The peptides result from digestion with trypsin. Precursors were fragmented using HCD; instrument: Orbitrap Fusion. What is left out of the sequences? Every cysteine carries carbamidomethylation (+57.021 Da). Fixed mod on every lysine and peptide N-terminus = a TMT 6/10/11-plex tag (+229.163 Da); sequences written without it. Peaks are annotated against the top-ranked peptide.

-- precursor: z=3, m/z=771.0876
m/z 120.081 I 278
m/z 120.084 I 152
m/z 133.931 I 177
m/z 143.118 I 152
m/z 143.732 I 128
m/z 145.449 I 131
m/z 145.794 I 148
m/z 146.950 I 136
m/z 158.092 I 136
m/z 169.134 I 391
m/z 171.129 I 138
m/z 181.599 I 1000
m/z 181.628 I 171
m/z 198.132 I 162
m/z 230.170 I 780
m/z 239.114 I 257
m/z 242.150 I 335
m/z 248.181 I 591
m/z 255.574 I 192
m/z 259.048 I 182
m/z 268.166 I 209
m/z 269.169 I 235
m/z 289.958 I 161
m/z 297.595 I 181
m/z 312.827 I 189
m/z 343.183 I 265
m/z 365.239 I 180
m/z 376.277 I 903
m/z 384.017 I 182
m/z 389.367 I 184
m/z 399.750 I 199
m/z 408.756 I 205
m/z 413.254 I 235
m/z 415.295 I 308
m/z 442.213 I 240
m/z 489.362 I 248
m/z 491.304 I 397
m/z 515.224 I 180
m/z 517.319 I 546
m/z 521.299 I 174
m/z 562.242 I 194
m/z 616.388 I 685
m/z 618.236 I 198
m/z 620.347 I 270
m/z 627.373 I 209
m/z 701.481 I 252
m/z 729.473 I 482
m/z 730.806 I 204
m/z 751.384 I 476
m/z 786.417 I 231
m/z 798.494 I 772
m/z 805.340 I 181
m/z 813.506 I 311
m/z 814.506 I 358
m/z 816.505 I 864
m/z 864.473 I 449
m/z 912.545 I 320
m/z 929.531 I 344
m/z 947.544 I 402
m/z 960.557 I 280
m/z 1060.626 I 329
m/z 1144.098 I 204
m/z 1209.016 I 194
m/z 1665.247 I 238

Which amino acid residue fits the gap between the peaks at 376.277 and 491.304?
That is a gap of 115.027, so it matches aspartate (D) (residue mass 115.027).

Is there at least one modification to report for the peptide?
No modification to report.

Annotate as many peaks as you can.
230.170 intact tag, 376.277 y1, 491.304 y2, 517.319 b3, 616.388 b4, 620.347 y3, 701.481 a5, 729.473 b5, 751.384 y4, 798.494 b6-18, 816.505 b6, 864.473 y5, 929.531 b7-18, 947.544 b7, 1060.626 b8

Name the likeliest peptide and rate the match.
SSLVLSMLQQMLMEDK 99%

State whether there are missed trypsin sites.
No missed sites.

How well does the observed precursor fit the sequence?
From the calculated m/z, 771.0874, an error of +0.3 ppm follows.

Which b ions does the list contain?
b3, b4, b5, b6, b7 and b8.

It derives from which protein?
RAB11-binding protein RELCH (Relch, A0A8I5ZRA1), residues 647 to 662.